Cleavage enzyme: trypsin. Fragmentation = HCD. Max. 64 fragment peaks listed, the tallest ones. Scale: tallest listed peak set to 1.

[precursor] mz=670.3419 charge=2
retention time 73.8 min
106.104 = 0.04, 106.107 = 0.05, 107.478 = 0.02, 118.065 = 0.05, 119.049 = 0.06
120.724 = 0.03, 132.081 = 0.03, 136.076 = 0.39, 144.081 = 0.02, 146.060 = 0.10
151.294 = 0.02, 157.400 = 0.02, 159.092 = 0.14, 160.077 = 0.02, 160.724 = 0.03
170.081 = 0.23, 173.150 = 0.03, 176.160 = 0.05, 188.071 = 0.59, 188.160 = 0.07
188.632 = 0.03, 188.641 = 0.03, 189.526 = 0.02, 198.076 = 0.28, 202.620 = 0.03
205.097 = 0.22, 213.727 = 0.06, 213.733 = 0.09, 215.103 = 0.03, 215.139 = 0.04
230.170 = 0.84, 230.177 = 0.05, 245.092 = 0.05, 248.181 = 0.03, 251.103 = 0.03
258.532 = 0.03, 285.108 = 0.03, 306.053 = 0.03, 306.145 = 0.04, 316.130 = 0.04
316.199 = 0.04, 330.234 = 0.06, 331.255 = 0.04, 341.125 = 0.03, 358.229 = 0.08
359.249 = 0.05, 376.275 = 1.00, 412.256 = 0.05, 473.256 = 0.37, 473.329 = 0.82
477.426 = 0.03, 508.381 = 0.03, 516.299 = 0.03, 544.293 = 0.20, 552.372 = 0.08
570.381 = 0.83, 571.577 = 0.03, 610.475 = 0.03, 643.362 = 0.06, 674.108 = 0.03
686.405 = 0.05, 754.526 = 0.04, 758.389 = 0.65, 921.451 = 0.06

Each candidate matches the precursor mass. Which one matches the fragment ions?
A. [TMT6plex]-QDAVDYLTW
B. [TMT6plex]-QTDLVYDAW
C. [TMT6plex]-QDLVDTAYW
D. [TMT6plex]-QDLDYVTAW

A = [TMT6plex]-QDAVDYLTW. Count of matched b and y ions: 8 for A, 2 for B, 3 for C and 3 for D.

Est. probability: 0.99
Peaks accounted for: {"230.17": "whole tag", "758.39": "b5", "136.08": "immonium Y", "473.26": "b2", "205.10": "y1", "544.29": "b3", "159.09": "immonium W", "358.23": "b1", "330.23": "a1", "643.36": "b4", "921.45": "b6", "306.15": "y2", "516.30": "a3"}